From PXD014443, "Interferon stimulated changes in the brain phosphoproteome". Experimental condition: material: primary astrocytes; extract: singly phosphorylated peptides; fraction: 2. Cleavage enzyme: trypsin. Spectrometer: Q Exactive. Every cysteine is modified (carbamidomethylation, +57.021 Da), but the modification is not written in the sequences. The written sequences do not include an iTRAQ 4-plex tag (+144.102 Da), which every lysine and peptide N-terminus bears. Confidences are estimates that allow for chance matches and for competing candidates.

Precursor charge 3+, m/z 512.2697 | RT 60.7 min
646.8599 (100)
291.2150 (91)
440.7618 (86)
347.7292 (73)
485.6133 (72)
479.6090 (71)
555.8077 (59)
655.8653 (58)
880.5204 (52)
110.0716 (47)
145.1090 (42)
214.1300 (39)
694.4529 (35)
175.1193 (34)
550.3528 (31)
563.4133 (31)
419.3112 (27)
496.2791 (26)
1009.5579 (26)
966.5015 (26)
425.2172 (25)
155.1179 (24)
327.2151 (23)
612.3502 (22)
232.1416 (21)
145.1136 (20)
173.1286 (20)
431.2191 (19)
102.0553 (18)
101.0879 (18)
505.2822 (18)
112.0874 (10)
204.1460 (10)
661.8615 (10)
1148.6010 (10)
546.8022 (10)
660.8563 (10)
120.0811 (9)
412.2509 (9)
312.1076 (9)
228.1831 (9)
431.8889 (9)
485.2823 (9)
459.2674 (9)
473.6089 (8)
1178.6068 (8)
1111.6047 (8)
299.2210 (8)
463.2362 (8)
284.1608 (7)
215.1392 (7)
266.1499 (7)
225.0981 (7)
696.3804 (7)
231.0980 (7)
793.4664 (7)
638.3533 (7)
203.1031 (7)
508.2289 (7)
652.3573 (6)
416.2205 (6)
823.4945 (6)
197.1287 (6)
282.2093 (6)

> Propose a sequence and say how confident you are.
S[+79.9663]LTEGEMKK
How sure: 99%
Next best: -

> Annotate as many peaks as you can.
102.06 -> E immonium | 145.11 -> whole tag | 197.13 -> internal-LT-H2O | 203.10 -> internal-TE-CO | 215.14 -> internal-LT | 231.10 -> internal-TE | 282.21 -> y2²⁺ | 291.22 -> y1 | 312.11 -> b1 | 327.22 -> b2-H3PO4 | 347.73 -> y3²⁺ | 412.25 -> y4²⁺ | 440.76 -> y5²⁺ | 479.61 -> precursor-H3PO4³⁺ | 496.28 -> y6-H2O²⁺ | 505.28 -> y6²⁺ | 508.23 -> b3-H2O | 546.80 -> y7-H2O²⁺ | 555.81 -> y7²⁺ | 563.41 -> y2 | 612.35 -> y8²⁺ | 694.45 -> y3 | 823.49 -> y4 | 880.52 -> y5 | 1009.56 -> y6